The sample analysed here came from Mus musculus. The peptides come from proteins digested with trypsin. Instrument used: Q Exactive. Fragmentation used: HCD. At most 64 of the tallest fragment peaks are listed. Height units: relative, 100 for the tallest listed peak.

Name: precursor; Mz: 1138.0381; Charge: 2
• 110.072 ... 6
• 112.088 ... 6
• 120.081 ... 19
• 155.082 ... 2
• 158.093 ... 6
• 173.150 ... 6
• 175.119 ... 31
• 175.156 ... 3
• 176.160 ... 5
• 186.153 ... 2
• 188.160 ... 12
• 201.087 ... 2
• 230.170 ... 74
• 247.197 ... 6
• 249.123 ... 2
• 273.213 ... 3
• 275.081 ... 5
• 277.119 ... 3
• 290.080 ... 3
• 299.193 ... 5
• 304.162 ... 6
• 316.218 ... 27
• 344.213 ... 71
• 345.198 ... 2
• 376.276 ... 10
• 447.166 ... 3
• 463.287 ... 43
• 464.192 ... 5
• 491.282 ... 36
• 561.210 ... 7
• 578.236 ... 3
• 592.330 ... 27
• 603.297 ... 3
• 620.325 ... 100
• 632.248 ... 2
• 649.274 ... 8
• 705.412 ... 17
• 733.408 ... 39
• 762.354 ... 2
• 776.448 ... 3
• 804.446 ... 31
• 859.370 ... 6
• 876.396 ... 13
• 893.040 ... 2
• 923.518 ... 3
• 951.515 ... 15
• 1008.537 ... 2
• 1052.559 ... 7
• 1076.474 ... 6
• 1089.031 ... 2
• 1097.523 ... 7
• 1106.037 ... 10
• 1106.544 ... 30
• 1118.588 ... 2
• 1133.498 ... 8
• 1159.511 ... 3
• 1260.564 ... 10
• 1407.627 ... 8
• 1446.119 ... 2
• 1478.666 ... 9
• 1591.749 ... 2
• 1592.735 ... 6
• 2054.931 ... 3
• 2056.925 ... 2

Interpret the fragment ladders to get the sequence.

For the precursor at m/z 1138.0381 in charge state 2+, the neutral mass is 2274.062 Da.

y fragments, read from the C-terminus, starting with one water and one proton (19.018):
y1 175.119: +156.101 = R
y2 304.162: +129.043 = E
y3 464.192: +160.030 = C(+57.02)
y4 578.236: +114.044 = N
y5 649.274: +71.038 = A
y6 762.354: +113.080 = L/I
y7 876.396: +114.042 = N
y9 1076.474: +200.078 = possibly A + E (order not shown)
From the last y ion to the whole peptide (MH+): 1198.59 = a stretch that the mass alone does not identify

b-ion ladder, read starting at the N-terminus, from a single proton (1.007):
b1 344.213: +343.206 = N with the terminal +229.16
b2 491.282: +147.069 = F
b3 620.325: +129.043 = E
b4 733.408: +113.083 = L/I
b5 804.446: +71.038 = A
b6 951.515: +147.069 = F
b7 1052.559: +101.044 = T

From b 1052.559, y 1076.474 and the neutral mass: 147.04 = M(+15.99)

Reading, N- to C-terminus: (tmt)-NFELAFTM(ox)(200.078 Da)NLANC(cam)ER (unresolved stretches are given as masses). Leu and Ile weigh the same, so both are written L.

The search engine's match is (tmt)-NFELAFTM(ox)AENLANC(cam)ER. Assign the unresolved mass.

200.078 Da is AE, whose residues add up to 200.080.
The peptide's calculated mass is 2274.061 Da.

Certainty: 0.99
Peak identities:
- 112.088: imm(R-NH3)
- 120.081: imm(F)
- 158.093: y1-NH3
- 175.119: y1
- 201.087: int. AE
- 230.170: tag ion
- 249.123: int. FT
- 275.081: int. NC(cam)
- 277.119: int. FE
- 290.080: int. C(cam)E
- 304.162: y2
- 316.218: a1
- 344.213: b1
- 447.166: y3-NH3
- 463.287: a2
- 464.192: y3
- 491.282: b2
- 561.210: y4-NH3
- 578.236: y4
- 592.330: a3
- 603.297: b3-NH3
- 620.325: b3
- 632.248: y5-NH3
- 649.274: y5
- 705.412: a4
- 733.408: b4
- 762.354: y6
- 776.448: a5
- 804.446: b5
- 859.370: y7-NH3
- 876.396: y7
- 923.518: a6
- 951.515: b6
- 1052.559: b7
- 1076.474: y9
- 1106.037: parent-CH4SO++
- 1159.511: y10-CH4SO
- 1260.564: y11-CH4SO
- 1407.627: y12-CH4SO
- 1478.666: y13-CH4SO
- 1591.749: y14-CH4SO